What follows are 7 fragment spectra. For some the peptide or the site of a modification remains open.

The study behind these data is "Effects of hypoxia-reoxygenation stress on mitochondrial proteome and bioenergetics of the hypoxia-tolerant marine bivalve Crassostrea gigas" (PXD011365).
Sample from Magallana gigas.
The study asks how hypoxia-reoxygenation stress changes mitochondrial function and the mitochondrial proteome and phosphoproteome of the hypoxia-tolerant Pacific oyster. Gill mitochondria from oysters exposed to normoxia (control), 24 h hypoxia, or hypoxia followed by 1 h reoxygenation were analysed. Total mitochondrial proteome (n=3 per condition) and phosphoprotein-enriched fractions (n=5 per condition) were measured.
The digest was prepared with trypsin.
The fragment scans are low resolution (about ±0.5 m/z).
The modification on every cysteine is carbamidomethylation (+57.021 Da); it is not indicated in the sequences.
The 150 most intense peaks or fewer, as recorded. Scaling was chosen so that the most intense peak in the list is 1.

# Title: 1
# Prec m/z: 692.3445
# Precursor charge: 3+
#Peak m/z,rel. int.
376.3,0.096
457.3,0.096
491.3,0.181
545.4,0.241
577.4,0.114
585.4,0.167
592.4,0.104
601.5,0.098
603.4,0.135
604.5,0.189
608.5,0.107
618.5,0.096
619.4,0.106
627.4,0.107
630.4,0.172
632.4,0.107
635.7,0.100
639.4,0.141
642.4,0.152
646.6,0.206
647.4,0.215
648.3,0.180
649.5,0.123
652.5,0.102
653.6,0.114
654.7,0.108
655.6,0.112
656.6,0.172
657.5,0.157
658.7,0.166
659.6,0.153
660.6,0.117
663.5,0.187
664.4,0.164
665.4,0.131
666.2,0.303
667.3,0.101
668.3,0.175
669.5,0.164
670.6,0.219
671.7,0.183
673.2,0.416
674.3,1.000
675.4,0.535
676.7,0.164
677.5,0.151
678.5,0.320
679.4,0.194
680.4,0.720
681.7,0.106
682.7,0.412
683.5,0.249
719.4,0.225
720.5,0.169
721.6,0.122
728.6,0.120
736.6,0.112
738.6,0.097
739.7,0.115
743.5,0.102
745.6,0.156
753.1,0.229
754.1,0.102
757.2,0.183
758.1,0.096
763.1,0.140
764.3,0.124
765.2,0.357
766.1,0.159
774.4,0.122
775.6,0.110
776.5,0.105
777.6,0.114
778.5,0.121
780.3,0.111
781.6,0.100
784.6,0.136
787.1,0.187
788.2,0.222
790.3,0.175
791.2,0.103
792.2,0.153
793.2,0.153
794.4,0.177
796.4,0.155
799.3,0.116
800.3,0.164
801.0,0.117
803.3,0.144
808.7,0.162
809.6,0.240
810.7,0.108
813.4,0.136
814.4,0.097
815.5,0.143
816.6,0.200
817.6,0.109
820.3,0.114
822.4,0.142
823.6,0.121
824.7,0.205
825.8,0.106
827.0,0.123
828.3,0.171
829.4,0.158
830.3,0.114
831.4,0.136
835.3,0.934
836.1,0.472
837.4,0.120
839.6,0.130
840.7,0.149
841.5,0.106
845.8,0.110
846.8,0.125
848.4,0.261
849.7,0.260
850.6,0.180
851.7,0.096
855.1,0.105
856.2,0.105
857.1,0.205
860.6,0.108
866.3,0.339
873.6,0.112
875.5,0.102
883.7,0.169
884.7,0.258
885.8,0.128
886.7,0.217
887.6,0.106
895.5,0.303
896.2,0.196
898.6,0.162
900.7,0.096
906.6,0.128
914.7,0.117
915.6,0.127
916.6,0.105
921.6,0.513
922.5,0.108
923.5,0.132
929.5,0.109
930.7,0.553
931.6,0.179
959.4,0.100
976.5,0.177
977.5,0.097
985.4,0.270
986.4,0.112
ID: DVELQTEAVLQEDLDTQK isolated at M+1, probability 99%
Intensity explained: 10%
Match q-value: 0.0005
Neutral mass: 2074.012 Da (M+1 peak)
Residues the ladder does not order: D1-V2, T6-E7, A8-L10, D13-L14, T16-K18
Marked peaks: 930.7 y16++, 866.3 y15++, 678.5 b12++, 848.4 y7, 719.4 y6, 491.3 y4, 976.5 y8, 585.4 b5, 815.5 b7, 977.5 y8 13C, 457.3 b4, 376.3 y3

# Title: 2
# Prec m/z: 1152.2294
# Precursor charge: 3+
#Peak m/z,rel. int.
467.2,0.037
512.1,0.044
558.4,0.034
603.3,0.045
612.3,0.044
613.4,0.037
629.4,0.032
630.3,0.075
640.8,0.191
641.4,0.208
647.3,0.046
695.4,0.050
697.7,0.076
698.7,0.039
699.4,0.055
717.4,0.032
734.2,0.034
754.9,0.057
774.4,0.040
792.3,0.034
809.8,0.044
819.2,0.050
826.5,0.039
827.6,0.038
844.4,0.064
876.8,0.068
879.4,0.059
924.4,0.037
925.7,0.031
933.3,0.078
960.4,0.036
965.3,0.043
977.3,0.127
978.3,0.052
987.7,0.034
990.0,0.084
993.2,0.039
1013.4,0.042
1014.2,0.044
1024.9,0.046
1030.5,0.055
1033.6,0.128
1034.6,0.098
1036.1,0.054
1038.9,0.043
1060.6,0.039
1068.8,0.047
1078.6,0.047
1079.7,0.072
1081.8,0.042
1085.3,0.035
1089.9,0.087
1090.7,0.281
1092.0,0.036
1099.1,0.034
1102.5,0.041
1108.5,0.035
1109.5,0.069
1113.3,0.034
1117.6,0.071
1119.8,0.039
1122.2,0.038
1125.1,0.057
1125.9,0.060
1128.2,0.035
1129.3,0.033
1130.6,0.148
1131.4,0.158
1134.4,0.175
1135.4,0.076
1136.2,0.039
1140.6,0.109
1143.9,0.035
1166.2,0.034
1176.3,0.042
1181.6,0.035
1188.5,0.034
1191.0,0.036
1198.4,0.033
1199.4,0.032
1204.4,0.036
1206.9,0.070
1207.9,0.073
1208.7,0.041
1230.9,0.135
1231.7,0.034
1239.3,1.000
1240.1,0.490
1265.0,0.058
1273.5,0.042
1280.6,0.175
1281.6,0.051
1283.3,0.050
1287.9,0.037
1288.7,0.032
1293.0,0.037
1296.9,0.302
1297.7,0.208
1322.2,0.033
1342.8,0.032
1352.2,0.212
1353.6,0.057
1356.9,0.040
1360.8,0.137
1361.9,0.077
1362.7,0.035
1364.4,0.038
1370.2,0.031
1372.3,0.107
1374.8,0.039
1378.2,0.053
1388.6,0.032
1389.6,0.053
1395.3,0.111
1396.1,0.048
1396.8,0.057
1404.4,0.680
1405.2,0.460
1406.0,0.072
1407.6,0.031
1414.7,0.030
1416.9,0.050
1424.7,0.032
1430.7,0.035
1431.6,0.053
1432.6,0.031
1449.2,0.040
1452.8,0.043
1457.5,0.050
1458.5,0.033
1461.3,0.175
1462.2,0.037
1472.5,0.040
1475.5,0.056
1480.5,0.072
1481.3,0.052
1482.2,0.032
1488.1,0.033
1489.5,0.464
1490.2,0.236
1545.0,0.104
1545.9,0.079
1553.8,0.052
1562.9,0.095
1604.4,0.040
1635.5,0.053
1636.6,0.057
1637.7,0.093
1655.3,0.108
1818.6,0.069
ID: GQYQGLSQDPN(+0.98)SLSNLDQDLPNNM(+15.99)IHQVAIK, probability 35%; GQYQGLSQDPNSLSNLDQ(+0.98)DLPNNM(+15.99)IHQVAIK, probability 15%; GQYQGLSQDPNSLSNLDQDLPNNM(+15.99)IHQVAIK isolated at M+1, probability 10%; GQYQGLSQDPNSLSN(+0.98)LDQDLPNNM(+15.99)IHQVAIK, probability 10%; something unlisted, probability 30%
Neutral mass: 3453.666 Da
Marked peaks (top candidate): 1239.3 y22++, 1404.4 y25++, 1489.5 y27++, 1296.9 y23++, 1352.2 y24-H2O++, 640.8 y11++, 1280.6 y11, 1461.3 y26++, 1230.9 y22-H2O++, 1033.6 y18++, 977.3 b9, 1545.0 y28-H2O++, 1562.9 b28++, 1089.9 y19++, 990.0 y17++, 1389.6 b13, 978.3 b9 13C, 1281.6 y11 13C, 695.4 y6, 647.3 b6, 558.4 y5

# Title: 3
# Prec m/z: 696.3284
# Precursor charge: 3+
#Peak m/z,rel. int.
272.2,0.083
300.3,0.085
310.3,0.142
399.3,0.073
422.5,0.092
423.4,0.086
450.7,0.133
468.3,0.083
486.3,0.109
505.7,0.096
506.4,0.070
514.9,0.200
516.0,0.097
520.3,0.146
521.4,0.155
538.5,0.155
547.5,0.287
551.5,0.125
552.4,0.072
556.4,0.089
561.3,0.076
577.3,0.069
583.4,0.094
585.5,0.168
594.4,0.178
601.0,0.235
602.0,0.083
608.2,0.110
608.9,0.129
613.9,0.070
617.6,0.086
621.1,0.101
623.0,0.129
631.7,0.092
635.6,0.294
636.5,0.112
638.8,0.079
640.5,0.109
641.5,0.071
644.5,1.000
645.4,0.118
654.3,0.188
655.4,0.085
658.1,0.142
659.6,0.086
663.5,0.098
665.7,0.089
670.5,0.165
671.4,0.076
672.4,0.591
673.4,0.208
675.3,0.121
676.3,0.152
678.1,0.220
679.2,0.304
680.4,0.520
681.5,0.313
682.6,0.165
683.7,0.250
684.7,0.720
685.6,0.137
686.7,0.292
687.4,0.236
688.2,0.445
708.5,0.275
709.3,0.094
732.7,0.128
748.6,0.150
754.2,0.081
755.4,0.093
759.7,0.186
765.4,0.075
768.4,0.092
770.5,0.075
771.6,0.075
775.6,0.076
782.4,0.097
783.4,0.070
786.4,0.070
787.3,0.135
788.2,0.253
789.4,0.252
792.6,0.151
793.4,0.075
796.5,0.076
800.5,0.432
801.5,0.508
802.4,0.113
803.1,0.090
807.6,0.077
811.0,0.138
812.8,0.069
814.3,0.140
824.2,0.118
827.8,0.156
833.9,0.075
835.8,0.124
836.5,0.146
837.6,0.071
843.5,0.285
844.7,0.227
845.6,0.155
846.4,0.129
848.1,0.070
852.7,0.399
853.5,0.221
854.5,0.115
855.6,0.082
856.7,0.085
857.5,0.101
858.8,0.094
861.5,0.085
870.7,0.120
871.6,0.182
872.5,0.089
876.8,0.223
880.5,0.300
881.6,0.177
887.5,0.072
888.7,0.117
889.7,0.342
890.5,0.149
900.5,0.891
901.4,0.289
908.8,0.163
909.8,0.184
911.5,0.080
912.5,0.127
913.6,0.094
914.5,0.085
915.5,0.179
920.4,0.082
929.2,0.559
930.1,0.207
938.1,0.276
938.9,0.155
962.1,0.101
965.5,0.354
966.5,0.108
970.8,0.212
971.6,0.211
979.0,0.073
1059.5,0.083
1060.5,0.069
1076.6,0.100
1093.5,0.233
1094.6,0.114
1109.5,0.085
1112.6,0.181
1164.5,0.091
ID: VLDASWQSN(+0.98)GQGYEQLYK, probability 90%; VLDASWQSNGQ(+0.98)GYEQLYK, probability 5%
The site of the modification is ambiguous.
Mass error: -0.5 ppm
Intensity explained: 30%
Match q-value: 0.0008
From protein: Rhodanese domain-containing protein (A0A8W8I9F3)
Residues: 50-67
Neutral mass: 2085.963 Da
Residues the ladder does not order: V1-L2, D3-A4, N9-G10, E14-Q15, Y17-K18
Marked peaks (top candidate): 644.5 y11++, 900.5 y7, 672.4 b6, 680.4 y5, 801.5 y13++, 800.5 b7, 889.7 b16++, 880.5 y15++ or b16-H2O++, 901.4 y7 13C, 843.5 y6, 938.1 y16++, 708.5 y12++, 601.0 y10++, 673.4 b6 13C, 654.3 b6-H2O, 594.4 b11++, 310.3 y2, 623.0 b12++, 486.3 b5, 782.4 b7-H2O, 423.4 y3, 655.4 b6-H2O 13C, 468.3 b5-H2O, 1059.5 b10, 399.3 b4, 887.5 b8, 613.9 b12-H2O++, 1060.5 b10 13C

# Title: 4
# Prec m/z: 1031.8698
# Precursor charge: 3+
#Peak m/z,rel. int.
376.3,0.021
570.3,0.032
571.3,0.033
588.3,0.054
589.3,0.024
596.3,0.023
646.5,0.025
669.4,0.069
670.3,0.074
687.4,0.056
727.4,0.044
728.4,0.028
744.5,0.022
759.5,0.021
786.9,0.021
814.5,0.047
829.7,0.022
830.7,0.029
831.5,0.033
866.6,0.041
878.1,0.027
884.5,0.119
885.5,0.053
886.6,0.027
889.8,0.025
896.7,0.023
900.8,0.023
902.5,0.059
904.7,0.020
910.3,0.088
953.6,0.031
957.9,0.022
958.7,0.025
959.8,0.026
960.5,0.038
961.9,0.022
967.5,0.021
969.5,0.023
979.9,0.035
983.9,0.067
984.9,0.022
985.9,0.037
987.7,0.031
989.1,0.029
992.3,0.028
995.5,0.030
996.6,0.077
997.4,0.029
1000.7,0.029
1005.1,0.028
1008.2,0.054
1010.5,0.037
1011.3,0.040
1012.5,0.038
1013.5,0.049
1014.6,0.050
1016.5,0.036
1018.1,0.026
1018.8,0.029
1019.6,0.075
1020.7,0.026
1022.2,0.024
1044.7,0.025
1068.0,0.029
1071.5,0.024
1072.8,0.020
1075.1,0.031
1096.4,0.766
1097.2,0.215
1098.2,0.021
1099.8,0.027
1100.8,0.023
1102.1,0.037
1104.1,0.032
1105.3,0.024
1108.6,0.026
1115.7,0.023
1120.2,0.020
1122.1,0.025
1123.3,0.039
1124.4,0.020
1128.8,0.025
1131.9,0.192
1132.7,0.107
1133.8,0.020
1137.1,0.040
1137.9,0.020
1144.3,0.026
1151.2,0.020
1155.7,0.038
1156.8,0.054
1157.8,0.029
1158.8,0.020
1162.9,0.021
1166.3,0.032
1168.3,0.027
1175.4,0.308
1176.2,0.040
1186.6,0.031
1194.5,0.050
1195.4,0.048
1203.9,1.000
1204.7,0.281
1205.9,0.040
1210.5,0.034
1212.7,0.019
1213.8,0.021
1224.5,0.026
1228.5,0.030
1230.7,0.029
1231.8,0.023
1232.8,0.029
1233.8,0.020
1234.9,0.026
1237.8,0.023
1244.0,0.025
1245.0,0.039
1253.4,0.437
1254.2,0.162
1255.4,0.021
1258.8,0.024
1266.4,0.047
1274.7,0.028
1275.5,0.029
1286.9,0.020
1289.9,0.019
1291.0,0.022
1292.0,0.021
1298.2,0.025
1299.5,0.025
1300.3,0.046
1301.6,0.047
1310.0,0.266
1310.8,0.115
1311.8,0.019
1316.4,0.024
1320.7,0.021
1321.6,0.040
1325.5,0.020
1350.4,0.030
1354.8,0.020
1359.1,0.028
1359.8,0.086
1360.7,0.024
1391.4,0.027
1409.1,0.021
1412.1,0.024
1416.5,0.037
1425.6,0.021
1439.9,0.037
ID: NTCVLVGSAPQ(+0.98)FPHGIIDDIQAISELGLK, probability 55%; NTCVLVGSAPQFPHGIIDDIQ(+0.98)AISELGLK, probability 30%; NTCVLVGSAPQFPHGIIDDIQAISELGLK isolated at M+1, probability 5%; something unlisted, probability 10%
Neutral mass: 3092.588 Da
Marked peaks (top candidate): 1203.9 y23++, 1096.4 y20++, 1253.4 y24++, 1175.4 y22++, 1310.0 y25++, 884.5 b9-H2O, 910.3 y17++, 1359.8 y26++, 902.5 b9, 687.4 b6, 588.3 b5, 1186.6 y11, 646.5 y6, 589.3 b5 13C, 759.5 y7

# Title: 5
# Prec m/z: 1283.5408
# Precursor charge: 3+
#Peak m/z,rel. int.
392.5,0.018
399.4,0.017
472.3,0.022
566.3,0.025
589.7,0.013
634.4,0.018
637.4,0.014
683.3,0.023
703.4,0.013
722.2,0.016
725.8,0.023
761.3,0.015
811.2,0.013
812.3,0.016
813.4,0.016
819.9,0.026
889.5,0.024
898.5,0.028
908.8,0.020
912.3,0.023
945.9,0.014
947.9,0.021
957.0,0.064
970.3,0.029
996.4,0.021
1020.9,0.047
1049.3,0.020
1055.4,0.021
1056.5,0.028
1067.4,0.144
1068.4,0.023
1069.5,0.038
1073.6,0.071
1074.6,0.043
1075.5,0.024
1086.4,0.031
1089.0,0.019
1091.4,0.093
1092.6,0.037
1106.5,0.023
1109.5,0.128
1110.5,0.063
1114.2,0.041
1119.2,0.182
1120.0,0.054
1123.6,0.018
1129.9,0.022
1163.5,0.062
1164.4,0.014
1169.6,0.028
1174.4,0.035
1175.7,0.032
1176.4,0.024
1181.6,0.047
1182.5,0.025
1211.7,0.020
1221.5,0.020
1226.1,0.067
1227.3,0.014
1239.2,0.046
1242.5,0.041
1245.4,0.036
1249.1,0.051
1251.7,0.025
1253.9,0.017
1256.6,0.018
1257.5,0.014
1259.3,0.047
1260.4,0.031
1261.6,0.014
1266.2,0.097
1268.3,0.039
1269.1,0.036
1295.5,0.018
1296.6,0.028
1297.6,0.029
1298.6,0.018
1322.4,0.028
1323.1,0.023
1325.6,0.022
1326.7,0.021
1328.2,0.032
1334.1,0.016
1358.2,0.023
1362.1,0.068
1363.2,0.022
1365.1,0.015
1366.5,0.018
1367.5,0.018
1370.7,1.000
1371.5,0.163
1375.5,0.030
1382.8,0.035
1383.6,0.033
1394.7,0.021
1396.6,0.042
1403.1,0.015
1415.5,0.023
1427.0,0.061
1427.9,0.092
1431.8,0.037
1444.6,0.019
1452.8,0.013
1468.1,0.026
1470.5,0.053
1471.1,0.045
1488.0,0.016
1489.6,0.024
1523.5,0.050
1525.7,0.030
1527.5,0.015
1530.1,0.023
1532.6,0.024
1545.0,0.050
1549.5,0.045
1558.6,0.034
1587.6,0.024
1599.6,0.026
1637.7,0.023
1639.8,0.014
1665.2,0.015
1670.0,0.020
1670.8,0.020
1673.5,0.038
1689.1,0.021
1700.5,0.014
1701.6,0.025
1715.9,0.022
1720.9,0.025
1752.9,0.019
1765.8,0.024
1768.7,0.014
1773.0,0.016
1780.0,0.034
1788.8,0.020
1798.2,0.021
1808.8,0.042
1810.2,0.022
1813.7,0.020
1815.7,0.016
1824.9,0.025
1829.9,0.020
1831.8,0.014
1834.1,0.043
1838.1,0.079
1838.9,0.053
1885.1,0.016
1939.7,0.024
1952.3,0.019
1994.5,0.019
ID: VASSGTGDSFSLPCGVDGIECNDQVN(+0.98)NPCEDYEVR, probability 45%; VASSGTGDSFSLPCGVDGIECNDQVNN(+0.98)PCEDYEVR, probability 25%; VASSGTGDSFSLPCGVDGIECNDQ(+0.98)VNNPCEDYEVR, probability 15%; VASSGTGDSFSLPCGVDGIECN(+0.98)DQVNNPCEDYEVR, probability 5%
The site of the modification is ambiguous.
From protein: Fibropellin-1 (CGI_10027449, K1QDS6)
Residues: 2390-2424
Neutral mass: 3847.601 Da
Marked peaks (top candidate): 1370.7 y23++, 1067.4 y8, 1109.5 b12, 1091.4 b12-H2O, 1110.5 b12 13C, 1523.5 y12, 1181.6 y9, 1092.6 b12-H2O 13C, 970.3 y7, 566.3 y4, 1182.5 y9 13C, 1587.6 y27++, 1068.4 y8 13C, 1637.7 b17, 996.4 b11

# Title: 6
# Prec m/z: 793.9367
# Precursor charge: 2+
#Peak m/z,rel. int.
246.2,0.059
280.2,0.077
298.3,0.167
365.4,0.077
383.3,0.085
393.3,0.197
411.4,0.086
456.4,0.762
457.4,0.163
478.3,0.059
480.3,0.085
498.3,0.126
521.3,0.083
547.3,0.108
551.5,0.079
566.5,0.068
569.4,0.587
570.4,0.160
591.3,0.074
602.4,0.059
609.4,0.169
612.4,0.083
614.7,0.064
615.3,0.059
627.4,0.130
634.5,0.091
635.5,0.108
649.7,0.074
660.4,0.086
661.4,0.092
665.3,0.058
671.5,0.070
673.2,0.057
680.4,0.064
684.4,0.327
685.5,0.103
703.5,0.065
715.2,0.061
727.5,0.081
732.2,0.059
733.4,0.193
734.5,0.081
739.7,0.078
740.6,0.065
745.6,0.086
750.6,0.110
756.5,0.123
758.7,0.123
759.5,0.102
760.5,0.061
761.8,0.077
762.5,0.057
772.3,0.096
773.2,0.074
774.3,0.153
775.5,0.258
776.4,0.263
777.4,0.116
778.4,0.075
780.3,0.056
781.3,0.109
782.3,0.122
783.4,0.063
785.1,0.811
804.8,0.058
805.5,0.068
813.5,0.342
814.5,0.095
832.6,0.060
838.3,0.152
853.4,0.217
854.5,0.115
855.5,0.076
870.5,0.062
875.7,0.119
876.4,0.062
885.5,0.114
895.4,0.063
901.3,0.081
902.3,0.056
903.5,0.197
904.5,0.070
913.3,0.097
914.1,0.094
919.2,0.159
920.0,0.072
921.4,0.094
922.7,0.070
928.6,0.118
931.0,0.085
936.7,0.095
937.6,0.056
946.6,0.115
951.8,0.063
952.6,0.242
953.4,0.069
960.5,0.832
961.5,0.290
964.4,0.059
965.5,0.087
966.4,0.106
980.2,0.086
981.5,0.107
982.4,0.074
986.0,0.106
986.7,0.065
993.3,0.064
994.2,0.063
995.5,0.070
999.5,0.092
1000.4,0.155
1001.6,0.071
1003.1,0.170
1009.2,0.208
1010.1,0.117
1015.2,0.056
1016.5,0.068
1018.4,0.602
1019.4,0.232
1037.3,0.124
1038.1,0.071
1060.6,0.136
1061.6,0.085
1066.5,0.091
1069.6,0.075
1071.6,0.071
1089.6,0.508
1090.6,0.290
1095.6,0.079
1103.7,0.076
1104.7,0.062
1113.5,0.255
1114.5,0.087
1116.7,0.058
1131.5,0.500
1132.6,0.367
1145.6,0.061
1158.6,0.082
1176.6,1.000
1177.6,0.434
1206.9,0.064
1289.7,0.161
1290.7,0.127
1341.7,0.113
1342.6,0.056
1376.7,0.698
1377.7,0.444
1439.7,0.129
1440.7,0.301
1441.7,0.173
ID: PLSLSEFEDLPLVK, probability 99%
Mass error: -0.9 ppm
Intensity explained: 58%
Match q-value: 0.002
Neutral mass: 1585.859 Da
Residues the ladder does not order: P11-L12
Marked peaks: 1176.6 y10, 960.5 y8, 785.1 prec-H2O++, 456.4 y4, 1376.7 y12, 1018.4 b9, 569.4 y5, 1089.6 y9, 1131.5 b10, 1377.7 y12 13C, 1177.6 y10 13C, 1132.6 b10 13C, 813.5 y7, 684.4 y6, 1440.7 b13, 1090.6 y9 13C, 961.5 y8 13C, 1113.5 b10-H2O, 1019.4 b9 13C, 393.3 b4-H2O, 903.5 b8, 1441.7 b13 13C, 298.3 b3, 457.4 y4 13C, 1289.7 y11, 570.4 y5 13C, 1000.4 b9-H2O, 774.3 b7, 627.4 b6, 1290.7 y11 13C, 498.3 b5, 756.5 b7-H2O, 885.5 b8-H2O, 1341.7 b12, 685.5 y6 13C, 814.5 y7 13C, 1114.5 b10-H2O 13C, 745.6 y13++, 411.4 b4, 480.3 b5-H2O, 383.3 a4, 1158.6 y10-H2O, 551.5 y5-H2O, 280.2 b3-H2O, 1001.6 b9-H2O 13C, 1071.6 y9-H2O, 904.5 b8 13C, 246.2 y2, 1342.6 b12 13C

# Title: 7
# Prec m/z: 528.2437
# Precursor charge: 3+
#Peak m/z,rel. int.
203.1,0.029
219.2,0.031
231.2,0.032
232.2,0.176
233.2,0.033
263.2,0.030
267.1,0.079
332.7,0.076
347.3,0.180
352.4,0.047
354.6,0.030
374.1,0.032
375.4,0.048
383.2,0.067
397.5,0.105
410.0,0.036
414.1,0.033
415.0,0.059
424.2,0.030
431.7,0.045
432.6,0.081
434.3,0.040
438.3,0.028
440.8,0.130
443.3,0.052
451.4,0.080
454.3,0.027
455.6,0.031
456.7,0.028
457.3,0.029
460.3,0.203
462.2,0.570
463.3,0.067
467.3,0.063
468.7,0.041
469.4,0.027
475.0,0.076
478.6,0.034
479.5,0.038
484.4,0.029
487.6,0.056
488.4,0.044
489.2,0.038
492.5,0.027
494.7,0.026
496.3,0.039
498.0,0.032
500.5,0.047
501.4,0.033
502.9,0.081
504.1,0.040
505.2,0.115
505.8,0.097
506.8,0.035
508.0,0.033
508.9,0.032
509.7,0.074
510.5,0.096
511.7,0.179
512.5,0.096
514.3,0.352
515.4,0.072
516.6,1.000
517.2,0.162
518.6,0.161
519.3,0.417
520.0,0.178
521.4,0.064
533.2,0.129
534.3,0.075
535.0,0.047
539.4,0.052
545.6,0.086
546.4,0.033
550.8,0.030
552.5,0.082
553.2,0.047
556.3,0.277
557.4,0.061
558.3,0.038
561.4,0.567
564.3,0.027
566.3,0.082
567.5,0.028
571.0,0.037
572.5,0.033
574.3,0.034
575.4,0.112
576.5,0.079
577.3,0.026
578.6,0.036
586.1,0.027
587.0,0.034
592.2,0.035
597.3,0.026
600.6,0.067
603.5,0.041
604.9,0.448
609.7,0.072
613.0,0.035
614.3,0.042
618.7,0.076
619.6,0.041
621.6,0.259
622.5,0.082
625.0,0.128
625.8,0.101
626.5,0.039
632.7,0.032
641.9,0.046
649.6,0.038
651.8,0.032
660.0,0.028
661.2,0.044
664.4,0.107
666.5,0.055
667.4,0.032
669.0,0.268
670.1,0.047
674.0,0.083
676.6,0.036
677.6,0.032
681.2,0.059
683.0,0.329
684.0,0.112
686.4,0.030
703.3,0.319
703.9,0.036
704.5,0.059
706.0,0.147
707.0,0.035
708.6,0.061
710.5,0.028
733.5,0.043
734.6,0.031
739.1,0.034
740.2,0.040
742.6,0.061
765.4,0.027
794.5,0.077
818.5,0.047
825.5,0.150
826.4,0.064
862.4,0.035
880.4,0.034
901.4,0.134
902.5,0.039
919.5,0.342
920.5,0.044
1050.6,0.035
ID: VTQNLFDTMADN(+0.98)GR, probability 99%
Mass error: -0.0 ppm
Intensity explained: 33%
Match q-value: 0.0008
Neutral mass: 1581.709 Da
Residues the ladder does not order: V1-N4, G13-R14
Marked peaks: 462.2 y4, 561.4 b10++, 514.3 y9++, 919.5 b8, 683.0 y12-H2O++, 703.3 b6, 556.3 b5, 460.3 b8++, 347.3 y3, 232.2 y2, 901.4 b8-H2O, 440.8 y8++, 533.2 y5, 505.2 y9-H2O++, 664.4 y6, 552.5 b10-H2O++, 463.3 y4 13C, 557.4 b5 13C, 443.3 b4, 818.5 b7, 920.5 b8 13C, 902.5 b8-H2O 13C, 880.4 y8, 765.4 y7